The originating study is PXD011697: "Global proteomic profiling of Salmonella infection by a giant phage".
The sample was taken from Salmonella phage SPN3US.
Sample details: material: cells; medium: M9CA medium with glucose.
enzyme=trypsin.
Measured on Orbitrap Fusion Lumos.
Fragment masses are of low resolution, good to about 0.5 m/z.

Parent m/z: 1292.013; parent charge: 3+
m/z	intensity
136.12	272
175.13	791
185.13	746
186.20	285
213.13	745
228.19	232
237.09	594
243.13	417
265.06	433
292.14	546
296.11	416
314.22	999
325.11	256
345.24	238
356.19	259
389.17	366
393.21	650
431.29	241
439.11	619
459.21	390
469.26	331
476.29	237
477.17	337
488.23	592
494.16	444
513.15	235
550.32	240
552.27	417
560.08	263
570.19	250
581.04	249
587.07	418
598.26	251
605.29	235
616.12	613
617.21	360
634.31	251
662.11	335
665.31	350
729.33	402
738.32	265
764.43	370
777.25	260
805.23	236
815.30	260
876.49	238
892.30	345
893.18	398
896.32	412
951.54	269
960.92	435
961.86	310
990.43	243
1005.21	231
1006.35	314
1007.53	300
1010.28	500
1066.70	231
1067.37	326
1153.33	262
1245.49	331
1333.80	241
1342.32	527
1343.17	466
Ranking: {"LVTYQTDANGQPVNQILVEAATDIGKELYLGAVVDR": 0.90}
PTMs: none
Theoretical neutral mass: 3873.0160 Da
Bonds covered: 13 of 35
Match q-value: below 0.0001
Explained peaks:
136.12	Imm-Y
175.13	y1
185.13	a2
213.13	b2
296.11	b3-H2O
314.22	b3
389.17	y3
459.21	b4-H2O
477.17	b4
488.23	y4
598.26	y6-H2O
605.29	b5
729.33	y7
892.30	b8 or y8
960.92	y18++
1006.35	b9
1010.28	y19++
1066.70	y20++
1342.32	y25++